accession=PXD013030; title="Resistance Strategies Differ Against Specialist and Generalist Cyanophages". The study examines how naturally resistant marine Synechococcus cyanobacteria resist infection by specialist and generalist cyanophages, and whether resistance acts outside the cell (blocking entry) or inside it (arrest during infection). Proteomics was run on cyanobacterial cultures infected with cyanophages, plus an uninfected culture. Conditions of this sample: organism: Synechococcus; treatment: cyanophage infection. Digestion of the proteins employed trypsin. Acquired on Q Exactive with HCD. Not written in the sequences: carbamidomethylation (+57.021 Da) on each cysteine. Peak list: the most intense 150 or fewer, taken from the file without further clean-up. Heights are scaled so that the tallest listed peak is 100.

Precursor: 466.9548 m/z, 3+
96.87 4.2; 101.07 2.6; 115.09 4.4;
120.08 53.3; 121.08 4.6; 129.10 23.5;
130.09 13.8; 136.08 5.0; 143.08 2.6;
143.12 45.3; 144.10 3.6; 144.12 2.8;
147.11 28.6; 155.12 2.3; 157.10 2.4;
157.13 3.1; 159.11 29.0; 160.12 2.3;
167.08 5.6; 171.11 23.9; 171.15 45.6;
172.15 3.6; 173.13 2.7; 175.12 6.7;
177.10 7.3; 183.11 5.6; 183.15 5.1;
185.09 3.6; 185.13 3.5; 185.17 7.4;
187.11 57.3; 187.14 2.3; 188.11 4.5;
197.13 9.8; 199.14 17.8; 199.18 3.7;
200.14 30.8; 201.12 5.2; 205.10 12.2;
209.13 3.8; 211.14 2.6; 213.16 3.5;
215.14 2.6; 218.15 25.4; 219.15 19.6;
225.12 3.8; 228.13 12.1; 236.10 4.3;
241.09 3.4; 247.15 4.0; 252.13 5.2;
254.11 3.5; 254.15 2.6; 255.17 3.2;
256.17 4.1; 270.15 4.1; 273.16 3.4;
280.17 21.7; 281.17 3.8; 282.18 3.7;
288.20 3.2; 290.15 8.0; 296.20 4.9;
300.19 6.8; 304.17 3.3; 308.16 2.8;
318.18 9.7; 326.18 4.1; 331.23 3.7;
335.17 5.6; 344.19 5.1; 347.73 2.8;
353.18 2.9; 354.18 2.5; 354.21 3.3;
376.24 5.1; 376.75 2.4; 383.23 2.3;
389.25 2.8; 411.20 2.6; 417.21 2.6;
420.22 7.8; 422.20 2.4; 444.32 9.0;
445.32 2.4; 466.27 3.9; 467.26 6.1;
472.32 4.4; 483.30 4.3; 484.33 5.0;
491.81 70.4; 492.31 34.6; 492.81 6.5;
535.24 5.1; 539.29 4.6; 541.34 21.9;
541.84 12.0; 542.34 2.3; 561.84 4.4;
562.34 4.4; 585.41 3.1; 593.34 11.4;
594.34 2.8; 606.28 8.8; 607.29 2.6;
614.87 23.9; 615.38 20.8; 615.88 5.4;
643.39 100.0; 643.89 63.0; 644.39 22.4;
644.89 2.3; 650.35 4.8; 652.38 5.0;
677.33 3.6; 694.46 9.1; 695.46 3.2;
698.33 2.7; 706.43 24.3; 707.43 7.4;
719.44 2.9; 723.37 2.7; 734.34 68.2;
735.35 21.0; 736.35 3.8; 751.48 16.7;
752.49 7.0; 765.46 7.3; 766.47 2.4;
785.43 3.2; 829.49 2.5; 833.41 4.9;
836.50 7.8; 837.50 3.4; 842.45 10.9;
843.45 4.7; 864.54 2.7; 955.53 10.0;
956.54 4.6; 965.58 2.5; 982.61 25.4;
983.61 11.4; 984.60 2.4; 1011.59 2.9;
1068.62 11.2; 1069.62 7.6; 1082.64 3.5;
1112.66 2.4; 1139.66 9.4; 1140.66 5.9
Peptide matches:
1) LGFVPLRGDILAK | confident, 99%
Modifications: none
Precursor error: +2.2 ppm
Explained intensity: 54%
Bond coverage: 8 of 12
Neutral mass: 1397.843 Da
Order taken from the database: P5-D9
Interpreted peaks: 147.11: y1, 218.15: y2, 331.23: y3, 444.32: y4, 982.61: y9, 491.81: y9 2+, 541.34: y10 2+, 614.87: y11 2+, 643.39: y12 2+, 171.11: b2, 318.18: b3, 955.53: b9, 1068.62: b10, 129.10: y1-H2O, 130.09: y1-NH3, 200.14: y2-H2O, 201.12: y2-NH3, 965.58: y9-NH3, 483.30: y9-NH3 2+, 143.12: a2, 157.13: int. LA-CO, 177.10: int. GF-CO, 183.15: int. PL-CO, 185.13: int. LA, 197.13: int. VP, 205.10: int. GF, 211.14: int. PL, 219.15: int. FV-CO, 247.15: int. FV, 304.17: int. GFV, 344.19: int. FVP, 539.29: int. PLRGD, 652.38: int. PLRGDI, 120.08: immonium F, 121.08: immonium F iso1, 144.12: a2 iso1, 445.32: y4 iso1, 492.31: y9 2+ iso1, 492.81: y9 2+ iso2, 541.84: y10 2+ iso1, 542.34: y10 2+ iso2, 615.38: y11 2+ iso1, 615.88: y11 2+ iso2, 643.89: y12 2+ iso1, 644.39: y12 2+ iso2, 644.89: y12 2+ iso3, 956.54: b9 iso1, 983.61: y9 iso1, 1069.62: b10 iso1